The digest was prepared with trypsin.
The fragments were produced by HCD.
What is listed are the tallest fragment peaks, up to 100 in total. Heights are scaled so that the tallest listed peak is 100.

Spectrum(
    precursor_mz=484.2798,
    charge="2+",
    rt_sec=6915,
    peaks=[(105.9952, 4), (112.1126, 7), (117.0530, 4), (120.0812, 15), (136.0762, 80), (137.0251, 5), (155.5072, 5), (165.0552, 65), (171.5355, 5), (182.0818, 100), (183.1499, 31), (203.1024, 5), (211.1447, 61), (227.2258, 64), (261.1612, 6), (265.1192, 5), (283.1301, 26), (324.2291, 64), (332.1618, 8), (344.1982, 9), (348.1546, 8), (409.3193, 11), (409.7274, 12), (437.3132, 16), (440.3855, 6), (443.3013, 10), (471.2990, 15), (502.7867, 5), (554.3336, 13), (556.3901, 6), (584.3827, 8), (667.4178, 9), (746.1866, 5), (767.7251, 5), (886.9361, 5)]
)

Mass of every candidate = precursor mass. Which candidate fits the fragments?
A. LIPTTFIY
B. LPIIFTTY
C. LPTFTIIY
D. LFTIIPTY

Answer: B
The matched b and y ions number 2 for A, 6 for B, 2 for C and 3 for D.

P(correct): 0.99
Annotated peaks:
  120.08 Imm-F
  136.08 Imm-Y
  182.08 y(1)
  183.15 a(2)
  203.10 internal TT
  211.14 b(2)
  261.16 internal IF
  265.12 y(2)-H2O
  283.13 y(2)
  324.23 b(3)
  409.32 a(4)
  437.31 b(4)
  471.30 internal PIIF
  556.39 a(5)
  584.38 b(5)
  667.42 b(6)-H2O